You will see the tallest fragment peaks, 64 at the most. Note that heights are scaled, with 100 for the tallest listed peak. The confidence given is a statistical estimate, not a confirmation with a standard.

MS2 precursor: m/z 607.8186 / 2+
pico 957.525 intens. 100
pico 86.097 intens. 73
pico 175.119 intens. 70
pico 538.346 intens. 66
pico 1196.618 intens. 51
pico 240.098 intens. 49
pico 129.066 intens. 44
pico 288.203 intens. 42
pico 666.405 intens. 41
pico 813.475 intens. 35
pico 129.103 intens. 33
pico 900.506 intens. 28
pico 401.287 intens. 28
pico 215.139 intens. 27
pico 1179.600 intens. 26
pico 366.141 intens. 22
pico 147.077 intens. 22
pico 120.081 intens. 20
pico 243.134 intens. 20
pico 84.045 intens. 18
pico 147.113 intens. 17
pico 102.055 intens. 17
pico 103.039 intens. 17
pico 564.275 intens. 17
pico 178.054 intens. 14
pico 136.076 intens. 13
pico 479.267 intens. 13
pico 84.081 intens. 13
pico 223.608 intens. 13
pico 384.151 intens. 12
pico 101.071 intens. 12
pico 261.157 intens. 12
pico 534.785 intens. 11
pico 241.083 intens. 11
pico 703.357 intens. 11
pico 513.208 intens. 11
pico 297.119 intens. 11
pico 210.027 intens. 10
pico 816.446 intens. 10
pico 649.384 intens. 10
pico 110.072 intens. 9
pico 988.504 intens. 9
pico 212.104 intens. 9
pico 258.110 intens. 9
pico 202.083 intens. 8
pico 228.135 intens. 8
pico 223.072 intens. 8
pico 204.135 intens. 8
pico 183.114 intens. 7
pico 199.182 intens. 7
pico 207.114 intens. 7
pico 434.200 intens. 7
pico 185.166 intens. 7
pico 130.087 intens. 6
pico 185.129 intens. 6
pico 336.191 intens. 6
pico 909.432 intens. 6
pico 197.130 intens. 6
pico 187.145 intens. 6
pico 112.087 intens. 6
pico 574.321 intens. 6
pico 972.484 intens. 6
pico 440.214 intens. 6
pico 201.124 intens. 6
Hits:
  EQGSFQHILR (99%)
Mods: none
Molecular formula: C53H83N17O16
Monoisotopic mass: 1213.6204 Da
Cleavages seen: 8 of 9
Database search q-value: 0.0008
Protein match: Small ribosomal subunit protein uS13A (RPS18A, P0CX55)
Position in protein: 7-16
Taxon: Saccharomyces cerevisiae
Ions assigned: 84.045 (imm(E-H2O)), 86.097 (imm(L/I)), 101.071 (imm(Q)), 102.055 (a1), 110.072 (imm(H)), 112.087 (imm(R-NH3)), 120.081 (imm(F)), 175.119 (y1), 240.098 (b2-H2O), 241.083 (b2-NH3), 258.110 (b2), 288.203 (y2), 297.119 (b3-H2O), 384.151 (b4-H2O), 401.287 (y3), 479.267 (y8++), 534.785 (y9-NH3++), 538.346 (y4), 649.384 (y5-NH3), 666.405 (y5), 813.475 (y6), 900.506 (y7), 957.525 (y8)

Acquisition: The study's record names Chlamydomonas reinhardtii and Saccharomyces cerevisiae. Sample details: material: cell lysate; medium: full medium with 2% glucose; extract: GFP-Trap co-immunoprecipitation, on-bead tryptic digest. Digestion of the proteins employed trypsin. Spectra from Q Exactive HF. The peak lists were processed by MaxQuant, which moves fragments of known charge to their 1+ m/z.